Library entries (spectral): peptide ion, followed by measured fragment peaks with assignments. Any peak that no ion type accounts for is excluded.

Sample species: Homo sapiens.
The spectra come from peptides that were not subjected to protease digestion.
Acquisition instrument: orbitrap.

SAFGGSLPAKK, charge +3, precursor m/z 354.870
(74.060;3) "y1(2+)", (84.082;7) "imm K-NH3", (86.097;44) "imm L/I", (120.081;100) "imm F", (129.103;22) "y1-H2O"
(130.087;3) "y1-NH3", (131.082;66) "a2", (147.113;5) "y1", (159.077;21) "b2", (169.097;3) "int. PA"
(177.102;6) "int. FG-CO", (200.139;5) "int. AK", (202.082;6) "int. GGS", (205.097;12) "int. FG", (222.153;9) "y4(2+)"
(257.196;3) "y2-H2O", (262.119;4) "int. FGG", (275.208;8) "y2", (297.192;15) "int. PAK", (306.145;2) "b3"
(346.245;6) "y3", (349.150;3) "int. FGGS", (370.224;2) "y8-H2O(2+)", (443.299;57) "y4", (452.768;5) "y9(2+)"
(556.383;4) "y5", (643.412;4) "y6", (700.433;13) "y7", (757.454;54) "y8"
Confidence in the match: 0.99

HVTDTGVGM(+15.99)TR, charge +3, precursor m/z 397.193
(88.040;9) "imm D", (110.072;24) "imm H", (112.087;5) "imm R-NH3", (159.077;11) "int. TG", (173.129;26) "int. VT-CO"
(175.120;26) "y1", (183.113;6) "int. VT-H2O", (201.122;8) "int. VT", (209.140;21) "a2", (237.135;30) "b2"
(259.141;4) "y2-NH3", (268.627;18) "b5-H2O(2+)", (276.168;4) "y2", (338.182;6) "b3", (359.205;4) "y3-CH4SO"
(416.226;92) "y4-CH4SO", (423.202;8) "y3", (453.211;21) "b4", (480.224;100) "y4", (515.296;12) "y5-CH4SO"
(536.248;9) "b5-H2O", (572.319;10) "y6-CH4SO", (579.290;8) "y5", (583.285;8) "a6", (593.269;26) "b6-H2O"
(611.279;52) "b6", (636.314;7) "y6"
Confidence in the match: 0.99